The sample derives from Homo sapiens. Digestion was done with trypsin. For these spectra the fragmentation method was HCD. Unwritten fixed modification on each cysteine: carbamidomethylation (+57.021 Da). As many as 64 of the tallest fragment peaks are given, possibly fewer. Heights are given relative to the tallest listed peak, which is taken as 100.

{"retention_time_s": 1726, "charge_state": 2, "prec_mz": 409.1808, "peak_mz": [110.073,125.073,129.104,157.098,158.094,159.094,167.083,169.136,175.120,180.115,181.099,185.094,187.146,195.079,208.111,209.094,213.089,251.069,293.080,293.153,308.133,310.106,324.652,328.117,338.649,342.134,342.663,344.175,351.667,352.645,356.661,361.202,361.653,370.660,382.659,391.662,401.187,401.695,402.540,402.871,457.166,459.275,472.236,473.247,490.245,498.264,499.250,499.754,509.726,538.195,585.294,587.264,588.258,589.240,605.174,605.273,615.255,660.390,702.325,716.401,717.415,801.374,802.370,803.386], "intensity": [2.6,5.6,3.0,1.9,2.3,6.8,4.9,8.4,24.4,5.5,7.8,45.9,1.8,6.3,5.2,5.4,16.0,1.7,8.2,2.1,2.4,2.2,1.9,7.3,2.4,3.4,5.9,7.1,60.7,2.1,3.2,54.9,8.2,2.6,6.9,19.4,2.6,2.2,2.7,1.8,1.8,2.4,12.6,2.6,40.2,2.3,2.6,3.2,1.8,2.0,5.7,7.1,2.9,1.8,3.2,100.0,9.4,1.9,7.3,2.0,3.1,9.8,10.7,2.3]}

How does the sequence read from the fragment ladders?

For the precursor at m/z 409.1808 in charge state 2+, the neutral mass is 816.347 Da.

y series from the C-terminal end, starting value H2O + H+ (19.018):
y1 175.120: +156.102 = R
y2 361.202: +186.082 = W
y3 490.245: +129.043 = E
y4 605.273: +115.028 = D
y5 702.325: +97.052 = P
Subtract the last y ion from the whole peptide (MH+): 115.03 = D

Stepping through the b ions from the N-terminus, beginning from a proton (1.007):
b2 213.089: +212.082 = a gap that fits D + P (order open)
b3 328.117: +115.028 = D
Beyond the last b ion, up to the whole peptide (MH+, less water): 471.23 = an unread stretch

Sequence matched: DPDEWR (theoretical mass 816.340 Da).

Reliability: 0.99
Peaks accounted for:
  158.094 y1-NH3
  159.094 immonium W
  175.120 y1
  185.094 a2
  195.079 b2-H2O
  213.089 b2
  310.106 b3-H2O
  328.117 b3
  342.134 internal PDE
  342.663 y5-H2O++
  344.175 y2-NH3
  351.667 y5++
  361.202 y2
  472.236 y3-H2O
  490.245 y3
  587.264 y4-H2O
  605.273 y4
  702.325 y5